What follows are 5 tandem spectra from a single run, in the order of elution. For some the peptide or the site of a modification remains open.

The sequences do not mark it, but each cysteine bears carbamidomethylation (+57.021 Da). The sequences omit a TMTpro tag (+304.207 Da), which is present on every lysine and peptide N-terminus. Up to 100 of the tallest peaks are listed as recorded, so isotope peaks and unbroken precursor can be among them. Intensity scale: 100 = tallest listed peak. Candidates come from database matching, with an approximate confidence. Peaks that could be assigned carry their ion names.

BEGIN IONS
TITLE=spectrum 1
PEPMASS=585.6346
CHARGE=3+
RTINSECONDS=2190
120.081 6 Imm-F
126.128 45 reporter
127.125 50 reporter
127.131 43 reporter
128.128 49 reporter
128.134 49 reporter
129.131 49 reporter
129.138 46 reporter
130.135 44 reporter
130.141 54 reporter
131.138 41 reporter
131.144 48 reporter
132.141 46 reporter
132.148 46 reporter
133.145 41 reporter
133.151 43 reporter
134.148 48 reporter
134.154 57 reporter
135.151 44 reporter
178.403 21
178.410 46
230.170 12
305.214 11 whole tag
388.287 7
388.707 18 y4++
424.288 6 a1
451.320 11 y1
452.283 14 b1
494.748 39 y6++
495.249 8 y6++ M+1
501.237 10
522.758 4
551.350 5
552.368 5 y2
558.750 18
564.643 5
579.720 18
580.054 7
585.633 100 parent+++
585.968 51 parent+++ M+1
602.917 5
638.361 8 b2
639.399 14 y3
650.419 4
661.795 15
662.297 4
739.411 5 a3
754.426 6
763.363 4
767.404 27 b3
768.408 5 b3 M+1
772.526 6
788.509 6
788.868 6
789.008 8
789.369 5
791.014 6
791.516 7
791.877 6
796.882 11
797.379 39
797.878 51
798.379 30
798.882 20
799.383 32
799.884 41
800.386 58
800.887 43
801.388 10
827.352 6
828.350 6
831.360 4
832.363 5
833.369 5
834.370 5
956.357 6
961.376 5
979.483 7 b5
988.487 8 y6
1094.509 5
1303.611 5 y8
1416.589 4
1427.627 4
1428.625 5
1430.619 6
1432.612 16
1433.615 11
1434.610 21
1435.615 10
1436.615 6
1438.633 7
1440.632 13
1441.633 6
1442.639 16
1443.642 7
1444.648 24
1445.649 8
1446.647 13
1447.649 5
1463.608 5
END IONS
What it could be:
1. FWEPDDSTK with a sodium ion in place of a proton (+21.982 Da); the site is not settled (90%)
Species: Homo sapiens

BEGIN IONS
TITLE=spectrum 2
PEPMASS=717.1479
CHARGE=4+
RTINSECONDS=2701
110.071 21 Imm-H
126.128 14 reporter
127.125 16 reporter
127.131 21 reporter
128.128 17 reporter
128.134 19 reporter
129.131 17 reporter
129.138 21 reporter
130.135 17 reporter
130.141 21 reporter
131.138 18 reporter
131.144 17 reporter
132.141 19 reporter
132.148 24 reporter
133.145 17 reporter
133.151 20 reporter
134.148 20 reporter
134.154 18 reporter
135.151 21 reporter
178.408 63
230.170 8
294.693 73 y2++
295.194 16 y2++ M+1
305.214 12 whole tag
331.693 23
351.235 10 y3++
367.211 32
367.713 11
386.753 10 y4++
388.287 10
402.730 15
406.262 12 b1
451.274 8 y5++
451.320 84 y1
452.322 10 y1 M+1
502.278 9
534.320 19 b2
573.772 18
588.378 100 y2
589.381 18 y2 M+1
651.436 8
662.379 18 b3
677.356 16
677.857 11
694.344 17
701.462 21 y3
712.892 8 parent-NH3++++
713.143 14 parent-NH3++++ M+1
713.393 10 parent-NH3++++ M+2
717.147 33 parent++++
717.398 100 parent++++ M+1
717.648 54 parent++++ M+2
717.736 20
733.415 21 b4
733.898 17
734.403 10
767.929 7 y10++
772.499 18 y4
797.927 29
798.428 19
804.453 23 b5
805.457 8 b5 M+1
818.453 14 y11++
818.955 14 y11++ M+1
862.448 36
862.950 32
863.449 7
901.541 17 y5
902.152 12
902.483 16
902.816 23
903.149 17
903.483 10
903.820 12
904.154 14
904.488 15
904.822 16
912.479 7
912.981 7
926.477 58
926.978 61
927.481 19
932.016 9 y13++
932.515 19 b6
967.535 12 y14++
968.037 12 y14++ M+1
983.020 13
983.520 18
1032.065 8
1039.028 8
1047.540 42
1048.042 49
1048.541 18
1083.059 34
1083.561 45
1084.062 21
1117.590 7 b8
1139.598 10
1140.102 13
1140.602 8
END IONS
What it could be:
1. TQQAAQANITLQEQIEAIHK and a sodium ion in place of a proton (+21.982 Da), position not fixed by the fragments (90%)
Species: Homo sapiens

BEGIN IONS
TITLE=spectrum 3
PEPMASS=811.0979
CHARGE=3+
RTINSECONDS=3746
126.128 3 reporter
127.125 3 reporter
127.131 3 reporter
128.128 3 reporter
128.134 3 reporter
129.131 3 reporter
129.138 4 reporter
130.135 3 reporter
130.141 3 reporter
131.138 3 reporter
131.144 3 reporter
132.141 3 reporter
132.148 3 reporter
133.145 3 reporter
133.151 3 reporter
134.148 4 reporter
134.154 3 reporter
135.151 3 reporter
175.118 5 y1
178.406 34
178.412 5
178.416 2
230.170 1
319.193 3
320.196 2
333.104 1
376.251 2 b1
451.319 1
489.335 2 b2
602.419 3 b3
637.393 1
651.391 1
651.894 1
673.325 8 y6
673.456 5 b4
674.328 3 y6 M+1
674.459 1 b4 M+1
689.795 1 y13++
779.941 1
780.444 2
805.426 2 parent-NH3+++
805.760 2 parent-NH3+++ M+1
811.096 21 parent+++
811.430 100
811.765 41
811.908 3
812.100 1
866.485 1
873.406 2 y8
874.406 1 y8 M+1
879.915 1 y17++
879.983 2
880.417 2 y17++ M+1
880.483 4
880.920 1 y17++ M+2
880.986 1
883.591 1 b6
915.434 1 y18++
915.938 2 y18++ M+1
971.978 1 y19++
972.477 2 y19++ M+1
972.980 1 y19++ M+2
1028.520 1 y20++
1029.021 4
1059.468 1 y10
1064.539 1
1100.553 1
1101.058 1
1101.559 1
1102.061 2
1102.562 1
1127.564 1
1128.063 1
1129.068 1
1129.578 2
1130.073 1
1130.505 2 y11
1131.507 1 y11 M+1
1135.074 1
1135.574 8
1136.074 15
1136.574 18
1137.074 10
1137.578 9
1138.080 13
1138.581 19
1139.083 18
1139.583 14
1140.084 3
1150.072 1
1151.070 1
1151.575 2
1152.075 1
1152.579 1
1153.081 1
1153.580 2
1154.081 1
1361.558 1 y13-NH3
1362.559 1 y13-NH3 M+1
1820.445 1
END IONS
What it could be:
1. ALLAPLVAPEAGEAEPGSQER and a sodium ion in place of a proton (+21.982 Da), position not fixed by the fragments (90%)
Species: Homo sapiens

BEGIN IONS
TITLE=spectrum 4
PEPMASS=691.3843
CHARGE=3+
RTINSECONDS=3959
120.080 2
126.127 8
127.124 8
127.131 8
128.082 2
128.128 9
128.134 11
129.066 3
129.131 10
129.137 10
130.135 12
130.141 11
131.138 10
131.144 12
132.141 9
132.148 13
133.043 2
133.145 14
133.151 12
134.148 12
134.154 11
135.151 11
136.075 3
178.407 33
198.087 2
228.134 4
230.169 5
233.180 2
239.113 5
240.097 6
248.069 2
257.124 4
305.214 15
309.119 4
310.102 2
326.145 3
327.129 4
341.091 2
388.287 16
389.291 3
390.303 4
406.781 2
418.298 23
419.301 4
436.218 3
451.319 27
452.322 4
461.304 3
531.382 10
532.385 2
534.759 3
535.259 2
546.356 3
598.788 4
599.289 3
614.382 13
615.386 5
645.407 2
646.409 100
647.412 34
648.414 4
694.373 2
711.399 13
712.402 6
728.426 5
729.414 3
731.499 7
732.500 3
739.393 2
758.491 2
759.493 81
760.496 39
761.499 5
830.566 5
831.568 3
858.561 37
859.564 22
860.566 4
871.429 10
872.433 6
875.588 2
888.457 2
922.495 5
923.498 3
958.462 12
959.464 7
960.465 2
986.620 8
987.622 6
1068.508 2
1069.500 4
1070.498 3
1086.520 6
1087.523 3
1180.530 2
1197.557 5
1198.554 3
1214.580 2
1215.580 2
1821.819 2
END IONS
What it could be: unidentified

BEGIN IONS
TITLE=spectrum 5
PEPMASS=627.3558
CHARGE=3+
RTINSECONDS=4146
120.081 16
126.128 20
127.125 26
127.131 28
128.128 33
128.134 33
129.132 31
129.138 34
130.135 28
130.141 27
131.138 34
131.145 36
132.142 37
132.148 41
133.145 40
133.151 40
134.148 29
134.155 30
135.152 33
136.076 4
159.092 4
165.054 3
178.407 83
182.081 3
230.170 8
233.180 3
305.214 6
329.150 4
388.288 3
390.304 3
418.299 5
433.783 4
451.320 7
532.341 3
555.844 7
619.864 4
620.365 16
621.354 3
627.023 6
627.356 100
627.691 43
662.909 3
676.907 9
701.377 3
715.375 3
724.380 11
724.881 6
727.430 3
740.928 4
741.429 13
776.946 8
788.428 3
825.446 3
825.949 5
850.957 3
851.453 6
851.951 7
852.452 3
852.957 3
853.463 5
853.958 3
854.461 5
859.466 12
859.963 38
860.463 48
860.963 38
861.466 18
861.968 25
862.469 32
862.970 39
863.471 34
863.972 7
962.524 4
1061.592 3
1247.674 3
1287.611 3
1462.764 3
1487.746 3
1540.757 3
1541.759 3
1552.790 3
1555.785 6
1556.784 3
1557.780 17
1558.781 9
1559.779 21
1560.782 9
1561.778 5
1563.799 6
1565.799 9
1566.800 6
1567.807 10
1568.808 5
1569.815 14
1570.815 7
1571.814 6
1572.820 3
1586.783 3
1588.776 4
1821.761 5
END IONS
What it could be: no reliable match

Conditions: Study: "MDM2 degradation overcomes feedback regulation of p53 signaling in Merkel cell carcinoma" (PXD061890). Source species: Homo sapiens. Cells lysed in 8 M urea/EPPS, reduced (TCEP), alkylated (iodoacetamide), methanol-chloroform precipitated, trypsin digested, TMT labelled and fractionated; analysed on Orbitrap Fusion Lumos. Proteolytic enzyme: trypsin. Spectra were recorded on Orbitrap Fusion Lumos using HCD fragmentation.